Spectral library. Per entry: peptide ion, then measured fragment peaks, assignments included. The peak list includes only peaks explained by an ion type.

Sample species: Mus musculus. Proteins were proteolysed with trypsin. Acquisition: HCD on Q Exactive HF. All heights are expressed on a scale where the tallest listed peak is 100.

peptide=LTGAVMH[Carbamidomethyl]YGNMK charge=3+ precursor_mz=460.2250
104.053	25	imm(M)
110.072	20	imm(H)
129.102	76	y1-H2O
130.086	35	y1-NH3
147.113	53	y1
159.076	27	internal TG
187.144	64	a2
197.128	44	b2-H2O
215.139	100	b2
228.134	23	internal GAV
230.113	38	internal TGA
278.153	16	y2
326.129	18	internal MH[Carbamidomethyl]
403.683	21	y6²⁺
449.218	21	y4
469.202	30	y7²⁺
518.740	22	y8²⁺
582.768	48	y10²⁺
612.278	44	y5
806.361	53	y6
937.401	50	y7
Estimated confidence: highly likely